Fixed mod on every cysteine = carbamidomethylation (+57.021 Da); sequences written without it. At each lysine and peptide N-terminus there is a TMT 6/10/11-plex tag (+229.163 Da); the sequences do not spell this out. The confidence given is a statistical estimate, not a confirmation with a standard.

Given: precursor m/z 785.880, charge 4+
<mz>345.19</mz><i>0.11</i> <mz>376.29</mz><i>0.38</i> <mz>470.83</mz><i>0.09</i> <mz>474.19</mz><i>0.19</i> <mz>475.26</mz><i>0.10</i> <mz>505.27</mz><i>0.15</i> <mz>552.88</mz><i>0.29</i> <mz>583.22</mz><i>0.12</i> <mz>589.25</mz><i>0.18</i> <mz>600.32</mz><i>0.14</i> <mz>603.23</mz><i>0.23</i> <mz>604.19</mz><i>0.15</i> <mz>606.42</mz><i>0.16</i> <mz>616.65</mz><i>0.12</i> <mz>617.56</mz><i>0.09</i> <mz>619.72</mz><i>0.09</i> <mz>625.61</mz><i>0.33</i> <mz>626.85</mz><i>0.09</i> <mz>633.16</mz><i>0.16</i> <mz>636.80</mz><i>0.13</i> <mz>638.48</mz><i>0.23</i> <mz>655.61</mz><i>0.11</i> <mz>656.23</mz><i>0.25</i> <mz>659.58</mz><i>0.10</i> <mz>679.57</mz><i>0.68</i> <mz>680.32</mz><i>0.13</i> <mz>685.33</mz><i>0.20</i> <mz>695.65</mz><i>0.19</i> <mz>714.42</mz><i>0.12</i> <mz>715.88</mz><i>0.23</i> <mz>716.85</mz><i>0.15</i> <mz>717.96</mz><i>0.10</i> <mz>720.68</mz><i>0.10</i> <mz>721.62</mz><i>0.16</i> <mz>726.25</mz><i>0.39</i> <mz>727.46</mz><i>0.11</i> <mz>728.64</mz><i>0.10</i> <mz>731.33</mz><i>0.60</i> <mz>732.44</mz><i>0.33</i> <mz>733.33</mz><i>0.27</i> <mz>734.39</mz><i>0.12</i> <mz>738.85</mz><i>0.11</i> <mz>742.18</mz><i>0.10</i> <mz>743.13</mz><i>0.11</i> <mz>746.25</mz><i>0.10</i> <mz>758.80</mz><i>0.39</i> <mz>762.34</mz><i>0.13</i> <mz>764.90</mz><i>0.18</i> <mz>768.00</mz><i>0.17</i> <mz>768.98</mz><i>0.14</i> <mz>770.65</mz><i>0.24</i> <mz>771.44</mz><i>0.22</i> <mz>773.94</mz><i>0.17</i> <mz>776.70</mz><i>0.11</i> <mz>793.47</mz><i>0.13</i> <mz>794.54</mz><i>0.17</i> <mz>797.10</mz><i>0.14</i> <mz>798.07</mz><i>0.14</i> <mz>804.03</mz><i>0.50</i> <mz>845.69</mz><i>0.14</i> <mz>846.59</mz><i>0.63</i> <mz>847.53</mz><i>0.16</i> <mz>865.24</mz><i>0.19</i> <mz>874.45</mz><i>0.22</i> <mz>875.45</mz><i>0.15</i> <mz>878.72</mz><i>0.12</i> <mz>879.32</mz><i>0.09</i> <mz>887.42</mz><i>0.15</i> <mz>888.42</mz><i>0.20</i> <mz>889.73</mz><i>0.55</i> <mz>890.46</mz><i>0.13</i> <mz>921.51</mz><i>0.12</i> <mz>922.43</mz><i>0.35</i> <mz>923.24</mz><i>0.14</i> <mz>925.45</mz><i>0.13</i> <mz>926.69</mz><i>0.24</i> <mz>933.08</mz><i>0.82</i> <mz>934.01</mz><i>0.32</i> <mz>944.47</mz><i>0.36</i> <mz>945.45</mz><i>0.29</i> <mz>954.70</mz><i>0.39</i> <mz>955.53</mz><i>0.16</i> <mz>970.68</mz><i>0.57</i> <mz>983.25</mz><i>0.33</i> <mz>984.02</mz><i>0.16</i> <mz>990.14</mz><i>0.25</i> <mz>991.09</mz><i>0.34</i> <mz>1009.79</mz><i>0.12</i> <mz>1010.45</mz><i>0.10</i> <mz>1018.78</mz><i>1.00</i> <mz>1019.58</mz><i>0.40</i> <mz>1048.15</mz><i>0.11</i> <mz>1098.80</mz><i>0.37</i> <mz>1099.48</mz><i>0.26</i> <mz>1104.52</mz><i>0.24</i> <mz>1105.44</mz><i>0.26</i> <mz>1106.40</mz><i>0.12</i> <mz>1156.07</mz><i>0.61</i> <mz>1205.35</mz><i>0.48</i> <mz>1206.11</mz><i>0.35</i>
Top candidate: LGQLEGLLQAHGDEGCGACGGVQEELGR with an M+1 precursor
Posterior probability: 50%
Alternatives: LGQLEGLLQ(deam)AHGDEGCGACGGVQEELGR - 10%; LGQ(deam)LEGLLQAHGDEGCGACGGVQEELGR - 10%; anything else - 30%
Observed mass: 3139.491 Da (M+1 peak)
Assigned peaks for the leading candidate: 345.19 y3 | 474.19 y4 | 603.23 y5 | 731.33 y6 | 887.42 y8 | 944.47 y9 | 1104.52 y10 | 695.65 b11^2+ | 874.45 b15^2+ | 954.70 b16^2+ | 983.25 b17^2+ | 1018.78 b18^2+ | 1098.80 b19^2+ | 1205.35 b22^2+ | 732.44 y6 isotope

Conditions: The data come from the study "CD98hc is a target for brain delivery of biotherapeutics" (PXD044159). The analysed material came from Homo sapiens. The proteins were cleaved with trypsin. The mass spectrometer used was Orbitrap Fusion, with CID as the fragmentation method. MS2 resolution: low (0.5 m/z tolerance).